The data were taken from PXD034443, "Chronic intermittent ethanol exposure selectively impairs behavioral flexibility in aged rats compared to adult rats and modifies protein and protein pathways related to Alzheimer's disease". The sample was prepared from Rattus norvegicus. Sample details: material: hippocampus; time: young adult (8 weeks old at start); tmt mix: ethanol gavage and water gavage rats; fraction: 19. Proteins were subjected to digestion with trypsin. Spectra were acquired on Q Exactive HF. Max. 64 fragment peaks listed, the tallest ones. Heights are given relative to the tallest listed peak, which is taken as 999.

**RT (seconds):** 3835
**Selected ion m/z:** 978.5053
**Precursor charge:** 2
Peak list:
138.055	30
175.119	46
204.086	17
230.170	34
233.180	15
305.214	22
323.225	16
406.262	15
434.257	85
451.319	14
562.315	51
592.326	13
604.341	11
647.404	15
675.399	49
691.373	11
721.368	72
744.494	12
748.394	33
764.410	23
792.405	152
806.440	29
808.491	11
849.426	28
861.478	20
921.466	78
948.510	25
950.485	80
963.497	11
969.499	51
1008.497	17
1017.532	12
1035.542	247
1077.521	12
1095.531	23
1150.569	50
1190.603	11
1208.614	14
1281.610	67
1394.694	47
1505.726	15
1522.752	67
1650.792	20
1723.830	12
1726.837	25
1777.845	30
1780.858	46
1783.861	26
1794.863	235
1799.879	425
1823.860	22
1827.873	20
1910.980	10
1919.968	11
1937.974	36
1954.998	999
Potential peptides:
1. (tmtpro)-EQLMN(deam)SSLGSGTASLR 0.99
PTMs: a TMTpro tag on the N-terminus and deamidation on N5 | Formula: C74[13C]7H139N21[15N]2O30S | Error: +0.3 ppm | Intensity explained: 32% | Backbone bonds with an ion: 11 of 15 | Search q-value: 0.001 | Measured neutral mass: 1954.996 Da
Fragment assignments:
m/z 175.119: y1
m/z 604.341: y6
m/z 691.373: y7
m/z 748.394: y8
m/z 861.478: y9
m/z 948.510: y10
m/z 1035.542: y11
m/z 1150.569: y12
m/z 1281.610: y13
m/z 1394.694: y14
m/z 1522.752: y15
m/z 434.257: b1
m/z 562.315: b2
m/z 675.399: b3
m/z 806.440: b4
m/z 921.466: b5
m/z 1008.497: b6
m/z 1095.531: b7
m/z 1208.614: b8
m/z 1017.532: y11-H2O
m/z 1505.726: y15-NH3
m/z 1077.521: b7-H2O
m/z 1190.603: b8-H2O
m/z 1650.792: b14-H2O
m/z 406.262: a1
m/z 647.404: a3
m/z 969.499: parent-H2O 2+
m/z 305.214: cleaved tag